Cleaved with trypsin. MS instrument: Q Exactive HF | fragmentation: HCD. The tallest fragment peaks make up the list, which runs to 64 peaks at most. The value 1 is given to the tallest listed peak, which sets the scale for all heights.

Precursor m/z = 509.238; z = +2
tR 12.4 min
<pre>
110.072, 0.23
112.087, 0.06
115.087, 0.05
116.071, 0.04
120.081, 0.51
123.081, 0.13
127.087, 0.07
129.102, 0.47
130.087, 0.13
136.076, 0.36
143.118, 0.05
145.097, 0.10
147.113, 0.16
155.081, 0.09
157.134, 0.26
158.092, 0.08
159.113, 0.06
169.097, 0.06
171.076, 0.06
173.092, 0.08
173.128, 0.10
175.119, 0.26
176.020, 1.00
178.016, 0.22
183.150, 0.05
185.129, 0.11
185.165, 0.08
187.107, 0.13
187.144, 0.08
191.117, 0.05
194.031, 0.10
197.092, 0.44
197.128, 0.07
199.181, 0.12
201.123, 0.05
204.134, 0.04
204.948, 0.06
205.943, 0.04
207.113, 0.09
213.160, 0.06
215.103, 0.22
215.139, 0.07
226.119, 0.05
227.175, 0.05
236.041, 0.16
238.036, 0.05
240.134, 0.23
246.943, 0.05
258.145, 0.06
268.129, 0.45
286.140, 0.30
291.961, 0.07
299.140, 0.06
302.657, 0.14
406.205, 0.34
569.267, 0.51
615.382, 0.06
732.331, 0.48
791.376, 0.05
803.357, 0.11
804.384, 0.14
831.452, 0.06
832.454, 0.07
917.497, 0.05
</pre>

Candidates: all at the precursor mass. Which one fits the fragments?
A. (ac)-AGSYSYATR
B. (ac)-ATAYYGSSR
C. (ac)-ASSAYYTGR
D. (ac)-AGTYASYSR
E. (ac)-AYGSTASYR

Answer: B
b and y ions matched to peaks: 2 for A, 6 for B, 1 for C, 2 for D and 1 for E.

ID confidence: 99%
Fragment matches: {"175.12": "y1 +R", "406.21": "y4 +GSS", "569.27": "y5 +Y", "732.33": "y6 +Y", "215.10": "b2 +(ac)-AT", "286.14": "b3 +A", "158.09": "y1-NH3", "197.09": "b2-H2O", "268.13": "b3-H2O", "187.11": "a2", "258.15": "a3", "112.09": "imm R-NH3", "136.08": "imm Y"}